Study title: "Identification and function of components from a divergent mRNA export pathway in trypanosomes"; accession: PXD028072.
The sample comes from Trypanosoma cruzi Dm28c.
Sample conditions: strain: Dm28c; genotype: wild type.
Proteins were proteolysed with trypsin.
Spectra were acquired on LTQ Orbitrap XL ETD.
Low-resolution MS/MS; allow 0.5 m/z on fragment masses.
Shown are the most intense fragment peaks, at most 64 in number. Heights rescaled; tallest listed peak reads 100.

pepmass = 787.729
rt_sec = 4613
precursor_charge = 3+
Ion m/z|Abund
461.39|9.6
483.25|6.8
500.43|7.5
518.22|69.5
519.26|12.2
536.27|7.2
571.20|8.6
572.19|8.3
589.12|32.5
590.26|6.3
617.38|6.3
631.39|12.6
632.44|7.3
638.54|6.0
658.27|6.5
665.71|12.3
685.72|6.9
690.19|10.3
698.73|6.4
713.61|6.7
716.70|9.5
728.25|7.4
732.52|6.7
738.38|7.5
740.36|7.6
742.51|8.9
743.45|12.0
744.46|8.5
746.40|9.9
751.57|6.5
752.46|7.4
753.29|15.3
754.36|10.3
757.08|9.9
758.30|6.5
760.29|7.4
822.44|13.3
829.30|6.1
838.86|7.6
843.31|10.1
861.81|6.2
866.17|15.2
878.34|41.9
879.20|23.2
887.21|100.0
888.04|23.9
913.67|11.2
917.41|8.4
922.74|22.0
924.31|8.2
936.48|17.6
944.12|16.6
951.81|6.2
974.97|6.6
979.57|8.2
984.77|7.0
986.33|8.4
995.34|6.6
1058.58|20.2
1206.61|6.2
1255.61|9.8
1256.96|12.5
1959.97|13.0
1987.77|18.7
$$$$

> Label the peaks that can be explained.
461.39 y4+; 518.22 y5+; 631.39 y6+; 843.31 y8+; 690.19 y13++; 746.40 y14++; 838.86 y16++; 887.21 y17++; 951.81 y18++; 995.34 y19++; 589.12 b6+; 716.70 b14++; 866.17 b17++; 922.74 b18++; 1058.58 b21++; 571.20 b6-H2O+; 658.27 a7+; 878.34 y17-H2O++ or y17-NH3++; 519.26 y5+ iso1; 590.26 b6+ iso1

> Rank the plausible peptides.
1) GDEASEPPSLPFGFSVLLGNTAR, almost certain

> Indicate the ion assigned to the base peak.
mz=887.21; ion=y17++; description=the last 17 residues (PPSLPFGFSVLLGNTAR), charge 2+